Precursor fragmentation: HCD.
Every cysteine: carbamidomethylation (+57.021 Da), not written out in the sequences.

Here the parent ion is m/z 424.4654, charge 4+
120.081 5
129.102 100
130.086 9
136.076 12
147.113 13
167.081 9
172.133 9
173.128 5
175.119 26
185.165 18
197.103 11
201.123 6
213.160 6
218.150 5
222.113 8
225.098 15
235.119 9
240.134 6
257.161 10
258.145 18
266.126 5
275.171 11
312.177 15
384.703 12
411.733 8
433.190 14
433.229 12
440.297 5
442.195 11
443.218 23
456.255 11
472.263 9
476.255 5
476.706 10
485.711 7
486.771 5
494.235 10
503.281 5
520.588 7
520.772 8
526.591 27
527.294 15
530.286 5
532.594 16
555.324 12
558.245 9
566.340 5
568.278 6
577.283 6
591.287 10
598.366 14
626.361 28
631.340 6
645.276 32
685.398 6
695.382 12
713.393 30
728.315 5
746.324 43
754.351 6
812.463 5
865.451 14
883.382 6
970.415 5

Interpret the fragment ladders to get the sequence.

With a charge of 4+, the precursor at m/z 424.4654 amounts to 1693.832 Da as a neutral molecule.

y-ion ladder, read starting at the C-terminus, from H2O plus a proton (19.018):
y1 175.119: +156.101 = R
y2 312.177: +137.058 = H
y3 443.218: +131.041 = M
y4 558.245: +115.027 = D
y5 645.276: +87.031 = S
y6 746.324: +101.048 = T
y7 883.382: +137.058 = H
y8 970.415: +87.033 = S
Subtracting the last y ion from MH+: 724.42 = a stretch that the mass alone does not identify

b ladder, read from the N-terminal end, beginning with a proton (1.007):
b ion 555.324: +554.317 = a stretch that the mass alone does not identify
b ion 626.361: +71.037 = A
b ion 812.463: +186.102 = tentatively S + V, order unknown

Given the precursor mass, the b ion at 626.361 and the y ion at 970.415 break bonds that are 99.07 apart: V

Result: <gap 554.317>AVSHTSDMHR, incomplete where a mass is shown.

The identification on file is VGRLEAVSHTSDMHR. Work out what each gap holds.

VGRLE weighs 554.318, for the gap of 554.317.
Whole peptide: calculated 1693.832 Da, measured 1693.832.

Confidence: high, 99%
Labelled peaks: {"129.102": "a_2", "175.119": "y_1", "197.103": "int. SH-28", "222.113": "y_3^2+", "225.098": "int. SH", "240.134": "int. AVS-18", "258.145": "int. AVS", "312.177": "y_2", "433.190": "y_7-18^2+", "442.195": "y_7^2+", "443.218": "y_3", "456.255": "int. GRLE", "476.706": "y_8-18^2+", "485.711": "y_8^2+", "532.594": "y_14^3+", "555.324": "b_5", "558.245": "y_4", "598.366": "a_6", "626.361": "b_6", "645.276": "y_5", "728.315": "y_6-18", "746.324": "y_6", "812.463": "b_8", "883.382": "y_7", "970.415": "y_8"}